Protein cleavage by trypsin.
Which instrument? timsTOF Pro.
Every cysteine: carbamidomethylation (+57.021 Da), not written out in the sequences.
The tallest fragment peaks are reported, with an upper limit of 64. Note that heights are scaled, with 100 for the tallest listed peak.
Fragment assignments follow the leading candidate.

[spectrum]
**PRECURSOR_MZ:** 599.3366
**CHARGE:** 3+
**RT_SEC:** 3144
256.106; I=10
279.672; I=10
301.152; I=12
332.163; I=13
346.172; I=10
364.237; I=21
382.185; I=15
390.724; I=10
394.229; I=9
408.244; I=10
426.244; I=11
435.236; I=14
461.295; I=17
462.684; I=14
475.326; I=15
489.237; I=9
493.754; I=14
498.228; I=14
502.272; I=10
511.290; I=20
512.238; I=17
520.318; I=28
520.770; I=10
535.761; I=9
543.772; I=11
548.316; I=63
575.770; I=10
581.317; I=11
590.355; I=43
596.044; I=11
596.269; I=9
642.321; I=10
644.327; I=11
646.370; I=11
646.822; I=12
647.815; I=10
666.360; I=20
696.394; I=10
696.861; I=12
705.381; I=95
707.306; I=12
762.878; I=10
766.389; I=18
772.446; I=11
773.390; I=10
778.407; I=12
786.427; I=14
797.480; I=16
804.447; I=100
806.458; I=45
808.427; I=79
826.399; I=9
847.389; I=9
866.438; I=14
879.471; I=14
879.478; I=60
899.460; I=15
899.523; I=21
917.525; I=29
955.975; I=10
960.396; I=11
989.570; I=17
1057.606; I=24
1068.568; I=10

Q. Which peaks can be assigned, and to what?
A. 475.326 y4, 590.355 y5, 705.381 y6, 804.447 y7, 917.525 y8, 806.458 y14(2+), 435.236 b4, 548.316 b5, 808.427 b7, 879.471 b8, 786.427 y7-18, 899.523 y8-18, 332.163 int. PYA, 364.237 int. HLI

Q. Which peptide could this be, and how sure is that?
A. SPHLIPYAIVDDSIKK
Confidence in the match: almost certain

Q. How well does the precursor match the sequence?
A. Computed m/z 599.3366, giving 0.0 ppm error.

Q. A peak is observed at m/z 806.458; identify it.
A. The ion at m/z 806.458 is y14(2+), corresponding to the last 14 residues (HLIPYAIVDDSIKK), charge 2+.

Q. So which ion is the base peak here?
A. Assignment for m/z 804.447: y7, i.e. the last 7 residues (VDDSIKK), charge 1+.

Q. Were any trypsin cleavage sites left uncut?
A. n = 1; after K15.